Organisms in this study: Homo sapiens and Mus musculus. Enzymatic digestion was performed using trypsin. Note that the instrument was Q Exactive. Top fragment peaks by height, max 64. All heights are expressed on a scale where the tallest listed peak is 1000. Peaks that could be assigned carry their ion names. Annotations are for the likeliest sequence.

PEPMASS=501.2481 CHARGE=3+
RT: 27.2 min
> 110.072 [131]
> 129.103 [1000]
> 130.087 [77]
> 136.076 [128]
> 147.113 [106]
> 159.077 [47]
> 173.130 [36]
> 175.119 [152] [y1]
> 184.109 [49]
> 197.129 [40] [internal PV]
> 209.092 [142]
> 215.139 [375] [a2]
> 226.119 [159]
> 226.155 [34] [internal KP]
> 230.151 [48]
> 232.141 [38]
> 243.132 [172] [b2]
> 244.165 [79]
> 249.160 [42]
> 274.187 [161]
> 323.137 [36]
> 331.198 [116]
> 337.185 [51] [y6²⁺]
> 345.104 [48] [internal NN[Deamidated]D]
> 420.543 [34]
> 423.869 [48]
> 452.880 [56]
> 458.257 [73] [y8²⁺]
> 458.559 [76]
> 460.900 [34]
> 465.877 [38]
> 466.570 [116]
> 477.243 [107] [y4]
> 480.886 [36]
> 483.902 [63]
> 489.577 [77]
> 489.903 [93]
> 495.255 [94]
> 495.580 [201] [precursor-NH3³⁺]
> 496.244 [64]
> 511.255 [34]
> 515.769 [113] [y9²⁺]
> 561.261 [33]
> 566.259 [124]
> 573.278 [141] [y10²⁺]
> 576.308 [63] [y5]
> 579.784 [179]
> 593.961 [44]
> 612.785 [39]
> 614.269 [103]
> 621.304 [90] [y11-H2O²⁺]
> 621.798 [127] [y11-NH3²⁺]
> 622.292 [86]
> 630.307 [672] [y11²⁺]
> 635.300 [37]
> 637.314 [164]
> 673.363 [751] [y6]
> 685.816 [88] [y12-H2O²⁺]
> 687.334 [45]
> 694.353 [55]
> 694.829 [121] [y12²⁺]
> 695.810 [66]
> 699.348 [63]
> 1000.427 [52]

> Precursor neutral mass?
Take the m/z, subtract 1.00728, multiply what remains by 3, and you get 1500.722 Da.

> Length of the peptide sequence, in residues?
Peptide length = 13 residues.

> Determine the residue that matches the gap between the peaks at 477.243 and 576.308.
A residue mass of 99.068, that of valine (V), matches the observed gap of 99.065.

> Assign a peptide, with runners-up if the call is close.
LENN[Deamidated]DNKPVTNSR
ID confidence: 0.90
Next best: LEN[Deamidated]NDNKPVTNSR, 0.05
The doubt is over which residue is modified.

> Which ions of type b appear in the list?
b2.

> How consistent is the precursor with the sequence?
Calculated m/z: 501.2462; error: +3.7 ppm.

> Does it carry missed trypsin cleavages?
No.